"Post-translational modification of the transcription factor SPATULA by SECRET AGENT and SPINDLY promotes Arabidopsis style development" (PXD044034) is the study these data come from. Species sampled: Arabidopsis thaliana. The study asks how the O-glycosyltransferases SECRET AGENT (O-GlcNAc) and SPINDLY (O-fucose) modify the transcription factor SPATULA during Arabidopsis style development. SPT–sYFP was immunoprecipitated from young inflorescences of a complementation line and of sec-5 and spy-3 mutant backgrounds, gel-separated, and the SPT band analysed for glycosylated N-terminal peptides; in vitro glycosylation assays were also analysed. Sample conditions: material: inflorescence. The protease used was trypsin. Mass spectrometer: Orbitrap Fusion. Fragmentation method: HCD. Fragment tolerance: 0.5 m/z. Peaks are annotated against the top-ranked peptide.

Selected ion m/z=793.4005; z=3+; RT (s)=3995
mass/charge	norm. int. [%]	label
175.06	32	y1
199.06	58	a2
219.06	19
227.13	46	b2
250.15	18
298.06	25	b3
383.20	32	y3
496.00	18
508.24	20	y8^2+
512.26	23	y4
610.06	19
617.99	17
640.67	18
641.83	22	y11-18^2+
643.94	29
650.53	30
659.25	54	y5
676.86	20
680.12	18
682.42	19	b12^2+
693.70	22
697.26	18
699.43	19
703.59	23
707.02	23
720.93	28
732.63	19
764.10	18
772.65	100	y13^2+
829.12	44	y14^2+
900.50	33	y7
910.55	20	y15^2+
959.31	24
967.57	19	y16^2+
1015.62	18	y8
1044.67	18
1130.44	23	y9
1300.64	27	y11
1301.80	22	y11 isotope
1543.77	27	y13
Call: LLAM[Oxidation]NYINEGLDDKLFEAHR
P(correct): 99%
Mods: oxidation on M4
Molecular formula: C105H164N28O33S
Calculated monoisotopic mass: 2377.1736 Da
Mass error: +2.5 ppm
Cleavages seen: 14 of 19
Neutral mass: 2377.180 Da